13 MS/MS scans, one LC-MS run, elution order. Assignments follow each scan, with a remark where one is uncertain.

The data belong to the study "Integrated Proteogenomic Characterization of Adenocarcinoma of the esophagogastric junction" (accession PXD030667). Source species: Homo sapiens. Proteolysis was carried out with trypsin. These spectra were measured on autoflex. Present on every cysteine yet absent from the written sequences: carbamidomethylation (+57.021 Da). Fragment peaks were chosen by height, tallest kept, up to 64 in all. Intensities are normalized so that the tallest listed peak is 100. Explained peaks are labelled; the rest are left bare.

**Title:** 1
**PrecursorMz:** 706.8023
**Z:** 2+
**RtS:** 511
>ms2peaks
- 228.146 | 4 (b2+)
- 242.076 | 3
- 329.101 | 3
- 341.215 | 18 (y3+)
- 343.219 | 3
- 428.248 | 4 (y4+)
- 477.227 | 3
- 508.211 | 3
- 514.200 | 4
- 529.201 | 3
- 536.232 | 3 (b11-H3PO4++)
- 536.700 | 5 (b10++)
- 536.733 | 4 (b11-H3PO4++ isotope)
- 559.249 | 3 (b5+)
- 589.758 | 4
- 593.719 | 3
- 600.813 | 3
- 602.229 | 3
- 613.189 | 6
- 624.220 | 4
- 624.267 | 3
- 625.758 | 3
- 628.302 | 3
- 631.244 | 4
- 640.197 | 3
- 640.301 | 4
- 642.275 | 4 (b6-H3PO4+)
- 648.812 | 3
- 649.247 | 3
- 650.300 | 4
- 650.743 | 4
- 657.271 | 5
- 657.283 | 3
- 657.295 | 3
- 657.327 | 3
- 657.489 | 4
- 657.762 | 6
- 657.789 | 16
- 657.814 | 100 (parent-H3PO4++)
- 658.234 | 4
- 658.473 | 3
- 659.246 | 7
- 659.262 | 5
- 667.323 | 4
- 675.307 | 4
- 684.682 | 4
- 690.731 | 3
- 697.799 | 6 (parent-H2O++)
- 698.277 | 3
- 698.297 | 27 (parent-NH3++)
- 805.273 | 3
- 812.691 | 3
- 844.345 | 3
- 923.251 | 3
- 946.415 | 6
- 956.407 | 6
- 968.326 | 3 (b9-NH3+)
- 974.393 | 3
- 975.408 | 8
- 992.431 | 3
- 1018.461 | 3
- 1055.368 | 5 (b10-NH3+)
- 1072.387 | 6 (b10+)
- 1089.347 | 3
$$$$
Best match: RASEDT(ph)TSGSPPK
Estimated confidence: unlikely
Alternative assignments: RASEDTTS(ph)GSPPK (unlikely); RASEDTTSGS(ph)PPK (unlikely); RASEDTT(ph)SGSPPK (unlikely)
Localization is not certain.

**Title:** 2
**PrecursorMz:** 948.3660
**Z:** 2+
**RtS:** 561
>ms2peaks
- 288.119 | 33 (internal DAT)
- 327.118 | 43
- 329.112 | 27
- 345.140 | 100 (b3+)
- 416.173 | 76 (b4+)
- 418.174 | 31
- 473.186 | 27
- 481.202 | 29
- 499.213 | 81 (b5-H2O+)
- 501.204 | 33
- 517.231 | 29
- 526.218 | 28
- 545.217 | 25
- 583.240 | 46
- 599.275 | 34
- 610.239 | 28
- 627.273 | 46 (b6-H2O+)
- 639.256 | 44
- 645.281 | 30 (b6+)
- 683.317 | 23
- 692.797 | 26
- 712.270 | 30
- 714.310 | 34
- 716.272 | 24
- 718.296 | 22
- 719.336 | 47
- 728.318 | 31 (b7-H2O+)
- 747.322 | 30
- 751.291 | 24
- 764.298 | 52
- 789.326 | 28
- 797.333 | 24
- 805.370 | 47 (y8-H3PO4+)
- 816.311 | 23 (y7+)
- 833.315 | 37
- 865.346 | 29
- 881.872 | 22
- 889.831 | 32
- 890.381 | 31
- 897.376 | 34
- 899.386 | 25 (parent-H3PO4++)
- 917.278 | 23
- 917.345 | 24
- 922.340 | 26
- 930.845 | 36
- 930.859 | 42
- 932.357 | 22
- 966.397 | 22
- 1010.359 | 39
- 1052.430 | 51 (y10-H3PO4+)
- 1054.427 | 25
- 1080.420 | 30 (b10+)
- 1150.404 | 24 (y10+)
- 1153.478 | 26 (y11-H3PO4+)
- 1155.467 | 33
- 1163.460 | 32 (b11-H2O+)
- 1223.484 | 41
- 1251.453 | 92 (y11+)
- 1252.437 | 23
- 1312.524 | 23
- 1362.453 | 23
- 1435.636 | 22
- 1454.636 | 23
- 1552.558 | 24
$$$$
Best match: TQDATQTSCSTQS(ph)DASK
Estimated confidence: possible
Alternative assignments: TQDATQTSCSTQSDAS(ph)K (unlikely)
Localization is not certain.

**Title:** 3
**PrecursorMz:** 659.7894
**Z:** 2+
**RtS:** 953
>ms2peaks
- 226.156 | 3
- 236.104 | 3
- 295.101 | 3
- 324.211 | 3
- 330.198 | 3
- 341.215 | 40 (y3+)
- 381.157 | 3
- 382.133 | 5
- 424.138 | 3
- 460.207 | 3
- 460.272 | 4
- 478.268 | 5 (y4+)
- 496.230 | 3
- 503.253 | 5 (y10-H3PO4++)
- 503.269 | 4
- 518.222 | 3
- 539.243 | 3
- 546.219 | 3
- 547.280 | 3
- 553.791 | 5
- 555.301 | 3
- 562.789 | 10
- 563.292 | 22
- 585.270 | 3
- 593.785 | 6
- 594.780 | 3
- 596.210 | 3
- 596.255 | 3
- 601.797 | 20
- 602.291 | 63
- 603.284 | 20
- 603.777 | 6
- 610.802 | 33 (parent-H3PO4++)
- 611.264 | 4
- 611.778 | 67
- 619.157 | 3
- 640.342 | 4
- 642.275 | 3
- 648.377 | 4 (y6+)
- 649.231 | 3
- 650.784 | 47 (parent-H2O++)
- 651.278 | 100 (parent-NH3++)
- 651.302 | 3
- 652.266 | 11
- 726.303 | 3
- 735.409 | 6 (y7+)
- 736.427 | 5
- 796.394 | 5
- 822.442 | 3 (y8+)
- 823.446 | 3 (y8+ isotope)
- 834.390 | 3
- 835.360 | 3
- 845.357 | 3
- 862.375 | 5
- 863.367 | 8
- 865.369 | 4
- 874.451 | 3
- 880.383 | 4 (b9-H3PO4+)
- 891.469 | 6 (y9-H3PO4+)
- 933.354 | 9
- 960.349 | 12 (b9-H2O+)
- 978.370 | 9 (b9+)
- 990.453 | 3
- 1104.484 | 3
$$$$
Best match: QSNS(ph)SSGLHPPK
Estimated confidence: probable
Alternative assignments: QS(ph)NSSSGLHPPK (unlikely)
Localization is not certain.
Chemical formula: C51H84N17O22P; Theoretical neutral mass: 1317.5714 Da

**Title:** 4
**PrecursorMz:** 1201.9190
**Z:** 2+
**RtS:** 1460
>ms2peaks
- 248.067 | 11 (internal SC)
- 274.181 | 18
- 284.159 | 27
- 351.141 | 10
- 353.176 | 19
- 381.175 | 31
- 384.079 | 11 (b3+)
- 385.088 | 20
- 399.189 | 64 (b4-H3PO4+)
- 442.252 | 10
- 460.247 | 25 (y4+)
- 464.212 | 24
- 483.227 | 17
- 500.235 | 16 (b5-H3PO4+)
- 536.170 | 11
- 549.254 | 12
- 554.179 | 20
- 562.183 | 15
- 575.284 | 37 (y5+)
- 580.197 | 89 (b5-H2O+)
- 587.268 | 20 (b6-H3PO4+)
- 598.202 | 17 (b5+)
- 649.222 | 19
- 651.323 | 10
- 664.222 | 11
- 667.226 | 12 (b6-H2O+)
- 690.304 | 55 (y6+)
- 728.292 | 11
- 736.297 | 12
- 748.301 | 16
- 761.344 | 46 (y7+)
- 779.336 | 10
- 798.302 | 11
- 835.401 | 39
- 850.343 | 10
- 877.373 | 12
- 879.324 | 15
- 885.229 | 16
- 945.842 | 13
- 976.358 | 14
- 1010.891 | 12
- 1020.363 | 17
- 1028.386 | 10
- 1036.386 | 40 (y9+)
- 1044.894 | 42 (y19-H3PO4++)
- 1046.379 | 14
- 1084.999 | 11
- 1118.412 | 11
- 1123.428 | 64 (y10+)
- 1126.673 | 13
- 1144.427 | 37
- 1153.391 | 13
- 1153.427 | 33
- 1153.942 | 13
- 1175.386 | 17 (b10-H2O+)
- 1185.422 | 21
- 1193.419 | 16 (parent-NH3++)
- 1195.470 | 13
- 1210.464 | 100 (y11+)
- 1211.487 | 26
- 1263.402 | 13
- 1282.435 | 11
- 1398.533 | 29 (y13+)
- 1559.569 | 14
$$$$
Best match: ESS(ph)ITSCCSTSSCDADDEGVR
Estimated confidence: likely
Alternative assignments: ES(ph)SITSCCSTSSCDADDEGVR (unlikely); ESSIT(ph)SCCSTSSCDADDEGVR (unlikely)
Localization is not certain.

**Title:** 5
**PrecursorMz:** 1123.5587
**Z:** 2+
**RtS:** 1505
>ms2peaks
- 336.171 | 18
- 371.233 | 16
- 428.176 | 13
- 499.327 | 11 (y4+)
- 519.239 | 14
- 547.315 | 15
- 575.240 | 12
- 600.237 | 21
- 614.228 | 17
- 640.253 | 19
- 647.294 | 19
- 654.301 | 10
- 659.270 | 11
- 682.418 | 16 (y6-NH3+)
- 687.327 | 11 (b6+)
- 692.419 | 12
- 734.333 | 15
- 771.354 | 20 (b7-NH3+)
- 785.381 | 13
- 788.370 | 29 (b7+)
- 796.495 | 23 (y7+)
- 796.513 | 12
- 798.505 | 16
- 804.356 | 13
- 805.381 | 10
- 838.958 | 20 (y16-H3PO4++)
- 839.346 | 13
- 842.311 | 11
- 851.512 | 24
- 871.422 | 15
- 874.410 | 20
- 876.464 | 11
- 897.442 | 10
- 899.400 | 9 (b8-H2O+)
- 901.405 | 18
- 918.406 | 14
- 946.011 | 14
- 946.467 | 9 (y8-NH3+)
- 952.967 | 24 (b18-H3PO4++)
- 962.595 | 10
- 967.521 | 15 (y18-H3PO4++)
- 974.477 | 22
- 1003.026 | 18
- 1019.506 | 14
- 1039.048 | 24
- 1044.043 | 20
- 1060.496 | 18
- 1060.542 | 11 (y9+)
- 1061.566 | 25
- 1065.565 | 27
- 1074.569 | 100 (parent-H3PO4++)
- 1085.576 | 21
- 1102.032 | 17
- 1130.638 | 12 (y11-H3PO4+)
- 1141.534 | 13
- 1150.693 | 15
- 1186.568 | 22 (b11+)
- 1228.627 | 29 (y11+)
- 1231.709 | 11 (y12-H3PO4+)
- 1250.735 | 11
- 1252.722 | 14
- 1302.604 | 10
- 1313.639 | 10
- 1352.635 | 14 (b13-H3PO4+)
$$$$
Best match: VDKETNTETPAPS(ph)PTVVRPK
Estimated confidence: probable
Chemical formula: C93H157N26O36P; Theoretical neutral mass: 2245.0991 Da

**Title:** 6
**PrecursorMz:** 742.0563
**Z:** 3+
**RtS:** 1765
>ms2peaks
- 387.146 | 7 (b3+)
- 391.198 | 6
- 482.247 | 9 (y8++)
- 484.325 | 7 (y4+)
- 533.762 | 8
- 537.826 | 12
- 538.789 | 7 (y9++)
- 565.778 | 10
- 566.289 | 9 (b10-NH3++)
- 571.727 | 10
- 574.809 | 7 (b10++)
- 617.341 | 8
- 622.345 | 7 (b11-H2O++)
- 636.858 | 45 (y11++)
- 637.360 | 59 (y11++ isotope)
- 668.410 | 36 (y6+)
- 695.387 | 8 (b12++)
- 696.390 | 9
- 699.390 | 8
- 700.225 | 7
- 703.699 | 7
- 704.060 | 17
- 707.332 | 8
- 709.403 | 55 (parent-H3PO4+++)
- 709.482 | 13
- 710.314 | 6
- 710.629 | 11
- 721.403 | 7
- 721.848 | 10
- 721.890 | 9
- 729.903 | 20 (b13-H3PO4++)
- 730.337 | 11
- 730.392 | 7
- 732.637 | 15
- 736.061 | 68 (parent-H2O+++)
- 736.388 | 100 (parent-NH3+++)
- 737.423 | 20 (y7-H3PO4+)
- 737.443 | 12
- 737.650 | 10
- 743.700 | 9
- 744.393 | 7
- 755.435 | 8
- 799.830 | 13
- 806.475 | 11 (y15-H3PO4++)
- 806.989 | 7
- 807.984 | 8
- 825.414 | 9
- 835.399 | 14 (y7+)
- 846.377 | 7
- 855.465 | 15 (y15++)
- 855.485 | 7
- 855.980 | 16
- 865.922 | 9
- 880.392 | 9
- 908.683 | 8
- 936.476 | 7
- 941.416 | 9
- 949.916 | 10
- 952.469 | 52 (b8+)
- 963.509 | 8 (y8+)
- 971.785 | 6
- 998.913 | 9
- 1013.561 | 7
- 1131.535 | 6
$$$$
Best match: QEEKPKPDPVLKS(ph)PSPVLR
Estimated confidence: probable
Chemical formula: C96H163N26O32P; Theoretical neutral mass: 2223.1664 Da

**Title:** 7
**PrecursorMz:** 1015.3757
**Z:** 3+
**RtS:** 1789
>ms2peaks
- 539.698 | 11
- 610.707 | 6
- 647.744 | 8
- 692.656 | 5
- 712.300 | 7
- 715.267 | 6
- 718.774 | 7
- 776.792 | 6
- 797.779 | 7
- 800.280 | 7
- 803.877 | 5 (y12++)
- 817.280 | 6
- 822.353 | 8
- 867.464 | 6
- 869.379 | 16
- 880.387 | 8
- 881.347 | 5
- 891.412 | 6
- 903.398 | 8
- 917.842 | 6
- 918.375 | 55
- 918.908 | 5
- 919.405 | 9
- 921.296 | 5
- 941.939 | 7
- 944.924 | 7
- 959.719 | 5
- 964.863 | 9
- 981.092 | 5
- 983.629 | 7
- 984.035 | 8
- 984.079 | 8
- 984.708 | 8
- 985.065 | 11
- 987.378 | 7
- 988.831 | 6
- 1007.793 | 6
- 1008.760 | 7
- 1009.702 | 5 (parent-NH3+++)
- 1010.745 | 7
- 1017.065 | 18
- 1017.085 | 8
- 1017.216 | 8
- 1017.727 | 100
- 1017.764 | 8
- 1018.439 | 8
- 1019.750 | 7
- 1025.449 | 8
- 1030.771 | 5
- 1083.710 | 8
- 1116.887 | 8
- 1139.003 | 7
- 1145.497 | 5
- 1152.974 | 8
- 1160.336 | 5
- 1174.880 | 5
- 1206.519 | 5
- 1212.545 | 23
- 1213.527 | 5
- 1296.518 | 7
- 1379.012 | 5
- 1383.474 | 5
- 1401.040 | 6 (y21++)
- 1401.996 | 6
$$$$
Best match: NEETS(ph)EES(ph)QEDEKQDTWEQQQMR
Estimated confidence: unlikely
Alternative assignments: NEETS(ph)EESQEDEKQDT(ph)WEQQQMR (unlikely); NEETSEES(ph)QEDEKQDT(ph)WEQQQMR (unlikely); NEET(ph)SEES(ph)QEDEKQDTWEQQQMR (unlikely)
Localization is not certain.

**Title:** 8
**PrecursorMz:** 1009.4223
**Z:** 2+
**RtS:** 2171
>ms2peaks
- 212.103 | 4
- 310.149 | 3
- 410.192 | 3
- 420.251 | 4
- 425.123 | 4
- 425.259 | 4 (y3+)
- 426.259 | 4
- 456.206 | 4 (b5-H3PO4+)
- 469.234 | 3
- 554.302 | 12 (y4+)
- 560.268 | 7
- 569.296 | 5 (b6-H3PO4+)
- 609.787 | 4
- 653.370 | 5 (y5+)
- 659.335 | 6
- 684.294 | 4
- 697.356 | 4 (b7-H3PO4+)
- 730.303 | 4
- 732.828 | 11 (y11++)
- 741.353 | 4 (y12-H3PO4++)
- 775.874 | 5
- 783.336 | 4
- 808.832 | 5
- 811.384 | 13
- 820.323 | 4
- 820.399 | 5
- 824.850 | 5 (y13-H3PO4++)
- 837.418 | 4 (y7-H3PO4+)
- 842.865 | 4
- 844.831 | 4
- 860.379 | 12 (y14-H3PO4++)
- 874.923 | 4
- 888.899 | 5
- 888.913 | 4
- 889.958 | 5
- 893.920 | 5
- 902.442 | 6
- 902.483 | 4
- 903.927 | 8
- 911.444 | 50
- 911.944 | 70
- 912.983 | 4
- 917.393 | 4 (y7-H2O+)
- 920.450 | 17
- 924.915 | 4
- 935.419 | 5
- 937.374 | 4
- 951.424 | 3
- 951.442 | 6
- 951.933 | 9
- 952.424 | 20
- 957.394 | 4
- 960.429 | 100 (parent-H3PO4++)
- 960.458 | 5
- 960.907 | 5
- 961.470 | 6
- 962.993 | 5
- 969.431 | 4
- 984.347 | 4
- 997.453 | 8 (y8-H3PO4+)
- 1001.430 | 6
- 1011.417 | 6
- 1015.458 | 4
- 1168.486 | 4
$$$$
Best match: TVAS(ph)DLQKCDS(ph)VEHLR
Estimated confidence: probable
Alternative assignments: T(ph)VASDLQKCDS(ph)VEHLR (unlikely)
Localization is not certain.
Chemical formula: C76H130N24O34P2S; Theoretical neutral mass: 2016.8377 Da

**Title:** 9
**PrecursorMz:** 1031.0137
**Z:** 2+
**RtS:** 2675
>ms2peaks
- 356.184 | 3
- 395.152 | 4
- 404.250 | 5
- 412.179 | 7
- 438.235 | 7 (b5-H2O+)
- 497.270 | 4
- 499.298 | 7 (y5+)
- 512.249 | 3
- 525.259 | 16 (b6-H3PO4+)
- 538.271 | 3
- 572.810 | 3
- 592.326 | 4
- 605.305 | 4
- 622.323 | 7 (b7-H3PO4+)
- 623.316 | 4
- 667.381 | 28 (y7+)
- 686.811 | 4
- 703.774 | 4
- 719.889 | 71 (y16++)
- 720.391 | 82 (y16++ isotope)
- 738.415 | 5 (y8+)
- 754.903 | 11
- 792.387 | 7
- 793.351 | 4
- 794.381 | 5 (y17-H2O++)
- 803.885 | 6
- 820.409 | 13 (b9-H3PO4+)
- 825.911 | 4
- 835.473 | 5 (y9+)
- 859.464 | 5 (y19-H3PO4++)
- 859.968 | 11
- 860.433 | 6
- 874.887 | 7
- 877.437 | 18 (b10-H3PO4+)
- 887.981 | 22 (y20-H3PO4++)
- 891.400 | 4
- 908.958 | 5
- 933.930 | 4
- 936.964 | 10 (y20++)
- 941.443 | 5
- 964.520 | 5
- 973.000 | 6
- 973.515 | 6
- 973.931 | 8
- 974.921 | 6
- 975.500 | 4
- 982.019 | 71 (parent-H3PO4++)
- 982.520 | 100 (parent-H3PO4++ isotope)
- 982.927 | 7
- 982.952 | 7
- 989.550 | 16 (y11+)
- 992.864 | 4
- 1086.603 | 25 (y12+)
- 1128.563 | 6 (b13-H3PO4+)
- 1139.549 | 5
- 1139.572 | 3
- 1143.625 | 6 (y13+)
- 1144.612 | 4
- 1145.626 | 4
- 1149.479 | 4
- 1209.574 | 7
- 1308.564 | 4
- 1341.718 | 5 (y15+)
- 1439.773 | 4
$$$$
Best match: TSGPLS(ph)PPTGPPGPAPAGPAVR
Estimated confidence: confident
Chemical formula: C88H142N25O30P; Theoretical neutral mass: 2060.0092 Da

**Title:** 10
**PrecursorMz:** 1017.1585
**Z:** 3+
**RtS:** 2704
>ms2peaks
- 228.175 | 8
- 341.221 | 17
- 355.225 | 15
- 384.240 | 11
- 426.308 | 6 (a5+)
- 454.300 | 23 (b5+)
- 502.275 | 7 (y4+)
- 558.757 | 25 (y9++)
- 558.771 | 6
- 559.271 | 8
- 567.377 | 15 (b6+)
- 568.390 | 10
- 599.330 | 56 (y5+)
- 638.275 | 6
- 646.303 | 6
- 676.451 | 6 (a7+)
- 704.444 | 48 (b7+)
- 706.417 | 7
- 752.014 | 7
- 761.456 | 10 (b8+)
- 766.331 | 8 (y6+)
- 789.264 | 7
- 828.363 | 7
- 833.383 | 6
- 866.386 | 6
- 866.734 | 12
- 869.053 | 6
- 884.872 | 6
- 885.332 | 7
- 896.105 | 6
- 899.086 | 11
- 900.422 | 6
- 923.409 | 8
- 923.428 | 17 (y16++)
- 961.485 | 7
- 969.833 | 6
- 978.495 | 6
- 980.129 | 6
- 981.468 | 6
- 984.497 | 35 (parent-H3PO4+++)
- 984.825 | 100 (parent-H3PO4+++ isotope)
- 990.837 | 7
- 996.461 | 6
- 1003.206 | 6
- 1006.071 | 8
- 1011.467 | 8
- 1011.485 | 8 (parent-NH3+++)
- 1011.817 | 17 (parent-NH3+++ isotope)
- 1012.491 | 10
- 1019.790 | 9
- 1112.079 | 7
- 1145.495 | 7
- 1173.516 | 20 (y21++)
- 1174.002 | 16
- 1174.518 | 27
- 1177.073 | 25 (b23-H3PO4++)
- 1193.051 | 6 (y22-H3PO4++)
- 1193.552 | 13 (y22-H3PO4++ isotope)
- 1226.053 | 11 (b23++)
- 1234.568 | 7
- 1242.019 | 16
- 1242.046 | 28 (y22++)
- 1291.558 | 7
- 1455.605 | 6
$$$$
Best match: LGIAVIHGEAQDAESDLVDGRHS(ph)PPMVR
Estimated confidence: probable
Chemical formula: C126H206N39O45PS; Theoretical neutral mass: 3048.4488 Da

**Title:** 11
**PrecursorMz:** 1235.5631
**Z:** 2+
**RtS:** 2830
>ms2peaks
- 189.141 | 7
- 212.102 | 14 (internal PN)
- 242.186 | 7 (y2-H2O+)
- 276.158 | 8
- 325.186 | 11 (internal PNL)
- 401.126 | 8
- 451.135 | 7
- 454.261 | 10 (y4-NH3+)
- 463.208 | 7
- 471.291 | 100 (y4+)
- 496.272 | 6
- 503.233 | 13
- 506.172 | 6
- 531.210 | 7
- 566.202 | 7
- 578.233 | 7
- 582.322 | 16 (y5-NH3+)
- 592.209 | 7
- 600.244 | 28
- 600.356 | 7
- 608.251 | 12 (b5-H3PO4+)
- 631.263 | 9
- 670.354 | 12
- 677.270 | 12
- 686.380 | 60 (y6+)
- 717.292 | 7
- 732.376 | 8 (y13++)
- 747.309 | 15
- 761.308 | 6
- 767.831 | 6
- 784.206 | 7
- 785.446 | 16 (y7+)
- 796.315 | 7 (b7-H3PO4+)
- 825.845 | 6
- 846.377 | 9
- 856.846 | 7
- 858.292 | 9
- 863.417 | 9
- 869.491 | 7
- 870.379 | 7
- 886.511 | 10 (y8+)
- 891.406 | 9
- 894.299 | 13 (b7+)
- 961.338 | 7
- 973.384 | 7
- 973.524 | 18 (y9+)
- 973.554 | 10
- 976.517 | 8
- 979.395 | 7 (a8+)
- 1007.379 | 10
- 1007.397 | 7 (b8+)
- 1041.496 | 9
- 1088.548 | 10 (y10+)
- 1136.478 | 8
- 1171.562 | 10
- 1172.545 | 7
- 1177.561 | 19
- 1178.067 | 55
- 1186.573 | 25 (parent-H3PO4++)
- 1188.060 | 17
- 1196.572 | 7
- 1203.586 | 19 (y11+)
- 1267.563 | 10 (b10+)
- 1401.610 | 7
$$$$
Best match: KYSS(ph)CSTIFLDDSTVSQPNLK
Estimated confidence: unlikely
Alternative assignments: KYS(ph)SCSTIFLDDSTVSQPNLK (unlikely); KYSSCS(ph)TIFLDDSTVSQPNLK (unlikely); KYSSCST(ph)IFLDDSTVSQPNLK (unlikely)
Localization is not certain.

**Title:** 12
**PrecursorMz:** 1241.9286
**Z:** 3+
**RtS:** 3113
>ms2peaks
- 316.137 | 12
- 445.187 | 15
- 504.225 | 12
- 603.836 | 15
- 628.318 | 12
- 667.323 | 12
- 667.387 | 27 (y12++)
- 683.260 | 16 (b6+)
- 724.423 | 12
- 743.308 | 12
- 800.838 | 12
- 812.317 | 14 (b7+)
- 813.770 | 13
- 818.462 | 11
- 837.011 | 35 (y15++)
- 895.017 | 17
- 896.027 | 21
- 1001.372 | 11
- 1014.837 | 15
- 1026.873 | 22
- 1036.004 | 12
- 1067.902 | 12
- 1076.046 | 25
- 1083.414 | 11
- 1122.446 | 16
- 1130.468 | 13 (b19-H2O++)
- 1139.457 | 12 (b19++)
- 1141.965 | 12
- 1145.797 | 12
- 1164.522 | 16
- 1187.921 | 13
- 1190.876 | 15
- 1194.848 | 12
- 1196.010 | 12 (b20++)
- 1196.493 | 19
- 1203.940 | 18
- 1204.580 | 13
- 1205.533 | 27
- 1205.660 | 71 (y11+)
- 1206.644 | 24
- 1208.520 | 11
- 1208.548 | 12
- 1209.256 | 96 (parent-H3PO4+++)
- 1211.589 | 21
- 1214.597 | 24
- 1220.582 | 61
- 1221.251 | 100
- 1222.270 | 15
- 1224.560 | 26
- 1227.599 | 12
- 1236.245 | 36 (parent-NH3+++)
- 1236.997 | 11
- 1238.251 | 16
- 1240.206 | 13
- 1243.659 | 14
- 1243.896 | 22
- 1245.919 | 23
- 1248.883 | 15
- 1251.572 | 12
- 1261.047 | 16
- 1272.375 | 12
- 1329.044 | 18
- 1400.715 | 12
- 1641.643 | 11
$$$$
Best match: GSYM(ox)EVEDNRS(ph)QVETDDLILKPGVVHVIDVDR
Estimated confidence: unlikely
Alternative assignments: GS(ph)YM(ox)EVEDNRSQVETDDLILKPGVVHVIDVDR (unlikely); GSYM(ox)EVEDNRSQVET(ph)DDLILKPGVVHVIDVDR (unlikely); GSY(ph)M(ox)EVEDNRSQVETDDLILKPGVVHVIDVDR (unlikely)
Localization is not certain.

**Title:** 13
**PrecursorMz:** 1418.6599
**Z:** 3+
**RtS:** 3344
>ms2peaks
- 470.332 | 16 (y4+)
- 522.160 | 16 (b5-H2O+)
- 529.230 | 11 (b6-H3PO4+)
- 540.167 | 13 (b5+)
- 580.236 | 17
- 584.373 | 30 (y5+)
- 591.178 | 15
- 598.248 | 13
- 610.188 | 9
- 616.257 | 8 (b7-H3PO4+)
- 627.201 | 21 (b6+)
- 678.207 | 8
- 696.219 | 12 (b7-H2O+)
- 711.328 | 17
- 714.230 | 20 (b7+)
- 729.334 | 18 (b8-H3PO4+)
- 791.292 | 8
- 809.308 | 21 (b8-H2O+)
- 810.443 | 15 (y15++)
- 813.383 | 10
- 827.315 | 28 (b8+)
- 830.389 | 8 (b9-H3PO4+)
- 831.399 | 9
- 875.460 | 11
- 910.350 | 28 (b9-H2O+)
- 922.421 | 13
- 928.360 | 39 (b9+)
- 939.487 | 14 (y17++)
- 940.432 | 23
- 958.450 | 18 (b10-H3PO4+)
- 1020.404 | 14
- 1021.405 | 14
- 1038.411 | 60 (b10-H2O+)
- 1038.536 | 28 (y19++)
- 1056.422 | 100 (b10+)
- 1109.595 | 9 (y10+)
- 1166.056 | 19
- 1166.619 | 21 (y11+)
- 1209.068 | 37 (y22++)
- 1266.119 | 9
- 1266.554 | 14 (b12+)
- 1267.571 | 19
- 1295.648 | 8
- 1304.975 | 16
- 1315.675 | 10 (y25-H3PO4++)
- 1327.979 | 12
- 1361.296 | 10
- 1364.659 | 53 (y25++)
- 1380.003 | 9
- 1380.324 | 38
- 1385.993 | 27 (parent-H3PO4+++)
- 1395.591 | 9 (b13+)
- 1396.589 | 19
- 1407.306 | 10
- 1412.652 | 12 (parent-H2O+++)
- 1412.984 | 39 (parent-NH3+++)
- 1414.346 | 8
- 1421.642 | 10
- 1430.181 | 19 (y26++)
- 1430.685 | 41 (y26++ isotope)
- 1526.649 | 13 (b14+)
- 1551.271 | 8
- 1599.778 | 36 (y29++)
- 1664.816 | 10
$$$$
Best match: SSS(ph)PTSSLTQPIEMPTLSSS(ph)PTEERPTVGPGQQDNPLLK
Estimated confidence: possible
Alternative assignments: SSS(ph)PTSSLTQPIEMPTLSS(ph)SPTEERPTVGPGQQDNPLLK (unlikely); SS(ph)SPTSSLTQPIEMPTLSSS(ph)PTEERPTVGPGQQDNPLLK (unlikely); SSS(ph)PTSSLTQPIEMPTLS(ph)SSPTEERPTVGPGQQDNPLLK (unlikely)
Localization is not certain.